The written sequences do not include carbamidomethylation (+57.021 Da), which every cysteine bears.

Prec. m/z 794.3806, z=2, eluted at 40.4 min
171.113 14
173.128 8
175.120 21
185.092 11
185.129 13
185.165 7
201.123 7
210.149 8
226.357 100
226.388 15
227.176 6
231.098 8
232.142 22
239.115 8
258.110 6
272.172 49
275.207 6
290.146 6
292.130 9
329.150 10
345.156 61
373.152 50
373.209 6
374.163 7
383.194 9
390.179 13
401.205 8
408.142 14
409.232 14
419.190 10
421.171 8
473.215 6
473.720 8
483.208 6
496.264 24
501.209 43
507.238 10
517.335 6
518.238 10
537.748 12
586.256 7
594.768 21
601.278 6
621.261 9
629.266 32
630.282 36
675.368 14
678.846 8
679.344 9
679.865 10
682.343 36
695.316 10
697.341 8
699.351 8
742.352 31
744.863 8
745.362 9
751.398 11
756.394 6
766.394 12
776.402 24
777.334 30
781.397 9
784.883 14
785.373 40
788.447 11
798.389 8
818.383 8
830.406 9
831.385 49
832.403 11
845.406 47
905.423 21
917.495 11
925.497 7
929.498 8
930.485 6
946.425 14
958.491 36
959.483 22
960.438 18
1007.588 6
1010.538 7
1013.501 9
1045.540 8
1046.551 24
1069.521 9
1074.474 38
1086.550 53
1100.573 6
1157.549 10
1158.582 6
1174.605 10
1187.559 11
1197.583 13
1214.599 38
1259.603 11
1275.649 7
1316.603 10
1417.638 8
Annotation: 175.120 is y(1) +R, 290.146 is y(2) +D, 419.190 is y(3) +E, 831.385 is y(7), 960.438 is y(8) +E, 1074.474 is y(9) +N, 1187.559 is y(10) +L, 1316.603 is y(11) +E, 1417.638 is y(12) +T, 171.113 is b(2) +AV, 401.205 is b(4) +TE, 383.194 is b(4)-H2O, 373.209 is a(4), 785.373 is parent-H2O²⁺
Potential peptides:
  AVTELNEPLSN(+0.98)EDR 0.95
PTMs: deamidation on N11; Chemical formula: C65H106N18O28; Precursor error: +2.7 ppm; Backbone bonds with an ion: 9 of 13; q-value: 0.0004; Protein: 14-3-3 protein eta (YWHAH, Q04917); Organism: Homo sapiens; Measured neutral mass: 1586.747 Da; Residues the ladder does not order: A1-V2, P8-N11

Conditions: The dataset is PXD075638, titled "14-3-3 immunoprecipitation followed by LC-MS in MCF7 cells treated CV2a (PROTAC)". Sample from Homo sapiens. Sample conditions: strain: MCF7; material: cells; extract: pan-14-3-3 immunoprecipitation. The digesting enzyme was trypsin. The peptide ions were fragmented by HCD; the mass spectrometer was Orbitrap Exploris 480.